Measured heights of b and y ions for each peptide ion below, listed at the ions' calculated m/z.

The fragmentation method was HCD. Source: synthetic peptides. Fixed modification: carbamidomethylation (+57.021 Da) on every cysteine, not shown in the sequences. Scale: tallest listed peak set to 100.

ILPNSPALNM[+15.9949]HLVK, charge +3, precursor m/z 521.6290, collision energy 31
- 668.856   100 y_12^2+
- 147.113   77 y_1
- 519.792   75 y_9^2+
- 227.175   74 b_2
- 1038.576   58 y_9
- 563.308   39 y_10^2+
- 757.403   31 y_6
- 1125.609   28 y_10
- 246.181   23 y_2
- 870.487   14 y_7
- 620.329   12 y_11^2+
- 941.524   10 y_8
- 693.393   9 b_7
- 359.265   8 y_3

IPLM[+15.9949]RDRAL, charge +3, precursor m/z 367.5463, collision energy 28
- 494.274   100 y_8^2+
- 445.747   20 y_7^2+
- 389.205   5 y_6^2+
- 359.240   4 y_3
- 485.269   3 b_8^2+
- 211.144   2 b_2
- 474.267   1 y_4
- 132.102   1 y_1
- 315.688   1 y_5^2+
- 203.139   1 y_2
- 371.699   1 b_6^2+

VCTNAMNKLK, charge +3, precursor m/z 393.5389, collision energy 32
- 147.113   100 y_1
- 502.335   80 y_4
- 704.412   63 y_6
- 633.375   61 y_5
- 818.455   59 y_7
- 260.197   54 y_2
- 260.106   41 b_2
- 388.292   34 y_3
- 540.270   26 y_9^2+
- 460.255   21 y_8^2+
- 546.234   19 b_5
- 919.503   14 y_8
- 475.197   14 b_4
- 409.731   8 y_7^2+
- 352.710   8 y_6^2+
- 361.154   6 b_3
- 317.191   3 y_5^2+

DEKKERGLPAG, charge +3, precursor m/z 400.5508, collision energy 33
- 478.762   100 b_8^2+
- 527.288   11 b_9^2+
- 478.288   9 y_9^2+
- 562.807   9 b_10^2+
- 147.076   8 y_2
- 244.129   6 y_3
- 245.077   6 b_2
- 422.220   3 b_7^2+
- 956.516   3 b_8
- 542.809   2 y_10^2+

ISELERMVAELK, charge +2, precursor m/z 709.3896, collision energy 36
- 1158.582   100 b_10
- 147.113   51 y_1
- 260.197   44 y_2
- 1029.540   26 b_9
- 958.503   20 b_8
- 1304.688   16 y_11
- 859.434   11 b_7
- 652.848   11 y_11^2+
- 1271.666   11 b_11
- 728.394   10 b_6
- 460.277   9 y_4
- 201.123   8 b_2
- 1217.656   8 y_10
- 975.529   7 y_8
- 1088.613   7 y_9
- 330.166   6 b_3
- 846.487   5 y_7
- 389.239   5 y_3
- 609.332   3 y_10^2+
- 544.810   3 y_9^2+
- 690.385   2 y_6
- 430.221   2 b_7^2+
- 364.701   2 b_6^2+
- 479.755   2 b_8^2+
- 515.273   1 b_9^2+
- 559.345   1 y_5
- 443.250   1 b_4
- 579.795   1 b_10^2+

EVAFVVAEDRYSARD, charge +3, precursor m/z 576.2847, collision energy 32
- 749.868   100 y_13^2+
- 591.281   92 y_10^2+
- 640.815   85 y_11^2+
- 714.349   59 y_12^2+
- 541.747   42 y_9^2+
- 384.193   21 y_6^2+
- 134.045   20 y_1
- 229.118   19 b_2
- 441.707   12 y_7^2+
- 300.155   6 b_3
- 506.228   5 y_8^2+

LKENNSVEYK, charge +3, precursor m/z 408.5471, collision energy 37
- 310.176   100 y_2
- 147.113   96 y_1
- 439.219   31 y_3
- 538.287   20 y_4
- 625.319   12 y_5
- 242.186   11 b_2
- 485.272   10 b_4

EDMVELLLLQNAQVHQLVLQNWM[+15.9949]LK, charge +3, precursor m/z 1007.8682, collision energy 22
- 983.520   100 y_16^2+
- 1040.062   85 y_17^2+
- 943.480   57 b_8
- 1096.604   56 y_18^2+
- 919.491   49 y_15^2+
- 830.396   42 b_7
- 1153.146   35 y_19^2+
- 1056.565   34 b_9
- 826.951   25 y_13^2+
- 1274.209   24 y_21^2+
- 862.469   14 y_14^2+
- 376.117   13 b_3
- 717.312   13 b_6
- 713.387   11 y_11^2+
- 1209.688   11 y_20^2+
- 948.497   11 y_7
- 475.186   10 b_4
- 604.228   9 b_5
- 245.077   8 b_2

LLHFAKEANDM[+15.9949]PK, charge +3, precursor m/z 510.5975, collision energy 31
- 510.245   100 y_9^2+
- 583.779   93 y_10^2+
- 652.309   72 y_11^2+
- 820.351   58 y_7
- 364.234   52 b_3
- 244.166   48 y_2
- 691.308   42 y_6
- 474.726   38 y_8^2+
- 1019.483   34 y_9
- 147.113   32 y_1
- 643.814   26 b_11^2+
- 391.201   22 y_3
- 708.851   22 y_12^2+
- 948.445   19 y_8
- 227.175   18 b_2
- 506.228   18 y_4
- 1166.551   17 y_10
- 692.340   13 b_12^2+
- 582.340   10 b_5

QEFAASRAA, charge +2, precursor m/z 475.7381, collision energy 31
- 693.368   100 y_7
- 475.262   97 y_5
- 546.299   91 y_6
- 404.225   36 y_4
- 822.410   15 y_8
- 258.108   14 b_2
- 317.193   6 y_3
- 431.214   6 b_8^2+
- 405.177   3 b_3
- 347.188   1 y_7^2+

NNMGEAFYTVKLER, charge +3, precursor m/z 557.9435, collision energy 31
- 656.848   100 y_11^2+
- 563.816   57 y_9^2+
- 229.093   52 b_2
- 722.369   39 y_12^2+
- 745.457   35 y_6
- 908.520   32 y_7
- 528.298   31 y_8^2+
- 545.341   25 y_4
- 628.338   20 y_10^2+
- 454.764   18 y_7^2+
- 644.409   17 y_5
- 417.246   14 y_3
- 1055.588   14 y_8
- 175.119   11 y_1
- 360.134   10 b_3
- 1126.625   7 y_9
- 373.232   7 y_6^2+
- 304.162   5 y_2
- 779.390   4 y_13^2+
- 273.174   2 y_4^2+
- 1312.690   2 y_11
- 322.708   2 y_5^2+
- 1255.668   1 y_10
- 417.155   1 b_4

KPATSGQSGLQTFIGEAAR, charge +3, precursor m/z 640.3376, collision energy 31
- 503.257   100 y_5
- 616.341   73 y_6
- 864.457   50 y_8
- 763.410   43 y_7
- 814.405   36 b_9
- 927.489   28 b_10
- 992.516   18 y_9
- 317.193   12 y_3
- 446.236   11 y_4
- 578.801   10 b_12^2+
- 175.119   9 y_1
- 670.352   9 b_7
- 1055.548   8 b_11
- 757.384   6 b_8
- 1156.596   5 b_12
- 528.278   4 b_11^2+
- 398.240   3 b_4
- 407.706   3 b_9^2+
- 464.248   3 b_10^2+
- 1303.664   3 b_13
- 297.192   3 b_3
- 246.156   3 y_2
- 226.155   3 b_2
- 308.674   3 y_6^2+
- 652.336   3 b_13^2+
- 382.208   2 y_7^2+
- 335.680   1 b_7^2+
- 847.429   1 y_17^2+
- 379.196   1 b_8^2+
- 252.132   1 y_5^2+
- 496.762   1 y_9^2+
- 432.732   1 y_8^2+
- 1105.600   1 y_10
- 837.428   1 b_17^2+
- 761.386   1 y_15^2+

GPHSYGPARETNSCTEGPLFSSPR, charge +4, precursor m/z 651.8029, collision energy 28
- 593.304   100 y_5
- 901.382   74 b_17^2+
- 446.236   71 y_4
- 402.224   56 y_7^2+
- 860.462   39 y_8
- 803.441   38 y_7
- 872.871   29 b_16^2+
- 634.294   26 b_12^2+
- 706.388   23 y_6
- 757.826   23 b_14^2+
- 430.735   21 y_8^2+
- 677.810   20 b_13^2+
- 359.204   19 y_3
- 808.350   17 b_15^2+
- 1006.450   13 b_19^2+
- 989.505   10 y_9
- 155.081   10 b_2
- 452.209   9 b_13^3+
- 601.257   8 b_17^3+
- 272.172   7 y_2
- 297.156   6 y_5^2+
- 669.311   5 y_12^2+
- 669.318   5 y_18^3+
- 292.140   5 b_3
- 577.273   4 b_11^2+
- 633.608   4 b_18^3+
- 1090.553   4 y_10
- 542.236   4 b_5
- 379.172   3 b_4
- 582.250   3 b_16^3+
- 175.119   3 y_1
- 599.257   3 b_6
- 545.780   2 y_10^2+
- 423.199   2 b_12^3+
- 949.908   2 b_18^2+
- 671.302   2 b_19^3+
- 495.256   1 y_9^2+
- 462.228   1 b_9^2+
- 353.698   1 y_6^2+
- 526.749   1 b_10^2+

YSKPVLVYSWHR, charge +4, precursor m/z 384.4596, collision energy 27
- 585.289   100 y_4
- 748.353   99 y_5
- 374.680   47 y_5^2+
- 578.817   37 y_9^2+
- 498.257   37 y_3
- 960.505   28 y_7
- 312.178   27 y_2
- 424.214   25 y_6^2+
- 847.421   25 y_6
- 175.119   24 y_1
- 480.756   14 y_7^2+
- 293.148   13 y_4^2+
- 386.214   13 y_9^3+
- 575.319   13 b_5
- 688.403   8 b_6
- 251.103   8 b_2
- 249.632   6 y_3^2+
- 530.290   6 y_8^2+
- 457.923   5 y_11^3+
- 379.198   3 b_3
- 787.471   3 b_7
- 156.593   3 y_2^2+
- 476.250   3 b_4
- 394.239   3 b_7^2+
- 1059.573   2 y_8
- 519.287   2 b_9^2+
- 288.163   2 b_5^2+
- 344.705   2 b_6^2+
- 320.840   2 y_7^3+